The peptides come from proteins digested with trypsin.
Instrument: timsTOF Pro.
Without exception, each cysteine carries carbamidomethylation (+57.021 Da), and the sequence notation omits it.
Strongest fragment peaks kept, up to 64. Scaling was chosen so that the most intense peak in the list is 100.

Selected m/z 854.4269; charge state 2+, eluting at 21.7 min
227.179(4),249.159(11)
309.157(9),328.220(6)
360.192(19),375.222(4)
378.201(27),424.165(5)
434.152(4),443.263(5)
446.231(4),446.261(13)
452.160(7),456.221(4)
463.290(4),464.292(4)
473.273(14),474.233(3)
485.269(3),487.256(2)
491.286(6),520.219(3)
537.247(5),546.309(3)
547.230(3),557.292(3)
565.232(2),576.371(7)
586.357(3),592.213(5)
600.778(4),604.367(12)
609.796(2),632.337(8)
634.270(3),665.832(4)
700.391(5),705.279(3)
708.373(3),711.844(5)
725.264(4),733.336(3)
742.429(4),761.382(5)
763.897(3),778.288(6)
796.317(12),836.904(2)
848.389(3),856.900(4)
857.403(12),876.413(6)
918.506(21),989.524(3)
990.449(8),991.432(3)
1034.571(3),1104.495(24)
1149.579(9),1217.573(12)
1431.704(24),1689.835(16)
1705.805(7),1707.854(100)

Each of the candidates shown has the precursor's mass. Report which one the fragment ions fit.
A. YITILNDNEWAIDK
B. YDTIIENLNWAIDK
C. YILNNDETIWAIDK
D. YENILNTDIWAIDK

A.

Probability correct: 0.98
What each peak is:
1707.854,precursor
378.201,b3
1104.495,y9
1431.704,y12
360.192,b3-H2O
473.273,b4-H2O
446.261,y4
857.403,y7-H2O
604.367,b5
1217.573,y10
249.159,a2
632.337,y5
990.449,y8
576.371,a5
328.220,int(ITI)
491.286,b4
761.382,y6
665.832,y11^2
375.222,y3
463.290,a4
600.778,y10-NH3^2
586.357,b5-H2O
763.897,y13-H2O^2